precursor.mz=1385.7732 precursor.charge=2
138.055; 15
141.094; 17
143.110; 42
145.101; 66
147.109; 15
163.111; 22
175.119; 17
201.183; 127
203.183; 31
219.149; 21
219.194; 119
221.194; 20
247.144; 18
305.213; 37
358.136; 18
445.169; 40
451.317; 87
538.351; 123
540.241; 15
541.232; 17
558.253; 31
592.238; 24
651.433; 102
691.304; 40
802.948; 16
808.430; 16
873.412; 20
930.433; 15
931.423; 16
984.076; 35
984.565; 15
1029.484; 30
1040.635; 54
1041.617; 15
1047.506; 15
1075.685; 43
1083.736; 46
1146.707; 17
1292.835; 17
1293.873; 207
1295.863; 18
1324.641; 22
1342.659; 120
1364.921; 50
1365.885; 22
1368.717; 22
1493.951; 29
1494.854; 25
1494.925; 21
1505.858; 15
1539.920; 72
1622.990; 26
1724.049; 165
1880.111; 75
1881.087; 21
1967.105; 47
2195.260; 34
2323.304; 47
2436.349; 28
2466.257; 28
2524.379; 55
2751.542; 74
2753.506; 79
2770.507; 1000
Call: VFSNGADLSGVTEEAPLK(+304.21)LSK(+304.21)
Conf.: 99%
Could also be: none
PTMs: an iTRAQ 8-plex tag on K18 and an iTRAQ 8-plex tag on K21
Elemental formula: C109[13C]14H204N30[15N]2O39
Intensity explained: 37%
Bond coverage: 15 of 20
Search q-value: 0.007
Residues whose order the peaks leave open: V1-F2, S3-N4, G5-A6, G10-V11, P16-L17
Fragment ions: y6 1293.87 | y10 1724.05 | y2 538.35 | y3 651.43 | y1 451.32 | y12 1880.11 | y19 2524.38 | y14++ 1040.64 | y7 1364.92 | y17 2323.30 | y4 1083.74 | b7 691.30 | tag ion 305.21 | y13++ 984.08 | y15 2195.26 | b11-H2O 1029.48 | y8 1493.95 | y9 1622.99 | a2 219.15 | b9-H2O 873.41 | b2 247.14 | NGAD internal 358.14 | b10-NH3 931.42 | b11 1047.51 | b10-H2O 930.43

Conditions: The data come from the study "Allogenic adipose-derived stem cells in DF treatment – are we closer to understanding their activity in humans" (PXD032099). Sample source (organism): Homo sapiens. Sample details: material: wound scraping; clinical group: neuropathic diabetic foot ulcer. Peptides were produced with trypsin as the protease. MS instrument: Q Exactive. Note that fragments of known charge are reported as if singly charged.